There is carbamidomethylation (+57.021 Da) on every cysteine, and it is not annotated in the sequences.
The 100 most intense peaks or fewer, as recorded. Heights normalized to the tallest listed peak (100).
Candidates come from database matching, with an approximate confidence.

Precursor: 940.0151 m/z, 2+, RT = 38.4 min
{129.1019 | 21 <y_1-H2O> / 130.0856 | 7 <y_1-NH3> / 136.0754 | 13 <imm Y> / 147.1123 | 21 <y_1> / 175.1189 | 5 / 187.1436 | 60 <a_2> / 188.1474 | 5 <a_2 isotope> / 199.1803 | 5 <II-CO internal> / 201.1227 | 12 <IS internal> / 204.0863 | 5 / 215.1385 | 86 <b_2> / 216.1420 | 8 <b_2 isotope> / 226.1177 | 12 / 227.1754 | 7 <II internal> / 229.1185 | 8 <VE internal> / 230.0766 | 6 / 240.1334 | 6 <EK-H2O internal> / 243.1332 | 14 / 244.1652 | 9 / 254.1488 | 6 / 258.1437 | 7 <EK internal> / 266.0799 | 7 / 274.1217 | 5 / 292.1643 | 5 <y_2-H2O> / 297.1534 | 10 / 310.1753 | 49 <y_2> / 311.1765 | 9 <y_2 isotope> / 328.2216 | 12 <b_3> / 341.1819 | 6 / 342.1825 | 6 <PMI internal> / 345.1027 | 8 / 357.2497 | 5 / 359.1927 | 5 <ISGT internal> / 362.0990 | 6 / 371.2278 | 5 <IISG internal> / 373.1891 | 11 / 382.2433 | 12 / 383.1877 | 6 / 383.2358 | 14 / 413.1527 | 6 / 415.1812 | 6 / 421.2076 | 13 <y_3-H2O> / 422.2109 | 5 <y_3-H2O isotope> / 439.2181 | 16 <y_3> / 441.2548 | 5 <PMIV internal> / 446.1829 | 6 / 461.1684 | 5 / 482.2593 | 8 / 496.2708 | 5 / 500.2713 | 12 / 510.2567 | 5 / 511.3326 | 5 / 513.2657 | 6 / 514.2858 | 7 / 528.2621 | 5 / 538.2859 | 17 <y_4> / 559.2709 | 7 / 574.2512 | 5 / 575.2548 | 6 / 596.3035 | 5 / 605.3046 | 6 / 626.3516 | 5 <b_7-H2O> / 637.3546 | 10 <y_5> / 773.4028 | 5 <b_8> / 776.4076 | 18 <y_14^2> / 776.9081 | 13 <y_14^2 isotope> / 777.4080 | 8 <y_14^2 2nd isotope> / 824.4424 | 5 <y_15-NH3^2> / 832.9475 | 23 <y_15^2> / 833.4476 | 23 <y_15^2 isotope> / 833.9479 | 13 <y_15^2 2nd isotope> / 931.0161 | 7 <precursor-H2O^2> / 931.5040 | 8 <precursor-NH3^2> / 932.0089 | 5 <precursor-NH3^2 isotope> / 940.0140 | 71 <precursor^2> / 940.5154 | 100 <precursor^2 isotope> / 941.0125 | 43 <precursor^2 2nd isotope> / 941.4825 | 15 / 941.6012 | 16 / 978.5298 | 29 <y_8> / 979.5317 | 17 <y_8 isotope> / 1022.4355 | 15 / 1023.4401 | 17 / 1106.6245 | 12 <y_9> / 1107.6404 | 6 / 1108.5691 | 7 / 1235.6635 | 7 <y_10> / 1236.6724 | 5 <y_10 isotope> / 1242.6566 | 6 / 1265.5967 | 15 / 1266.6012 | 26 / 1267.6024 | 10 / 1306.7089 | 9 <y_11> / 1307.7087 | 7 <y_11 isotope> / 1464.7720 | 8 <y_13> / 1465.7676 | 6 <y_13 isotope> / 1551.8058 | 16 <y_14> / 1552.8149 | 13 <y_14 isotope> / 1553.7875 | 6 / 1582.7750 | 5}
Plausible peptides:
  TIISGTAEKPMIVVEYK (very high)
Formula: C85H143N19O26S; Calculated monoisotopic mass: 1878.0172 Da; Bonds covered: 12 of 16; From protein: Heat shock 70 kDa protein 2 (HSP70-2, P22954); Position in protein: 96-112; Organism: Arabidopsis thaliana; Observed mass: 1878.016 Da; Cleavage: one end was not made by the enzyme; Order not shown by the fragments: T1-I2, G5-T6, P10-I12

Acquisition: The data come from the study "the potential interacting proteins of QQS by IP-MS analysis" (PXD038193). Organism of origin: Arabidopsis thaliana. The sample: material: anthers; time: flower stage 12-15; genotype: QQS overexpression (35S:QQS-Flag); extract: anti-FLAG immunoprecipitation. Digest: trypsin. Spectra were acquired by HCD fragmentation; the instrument was LTQ.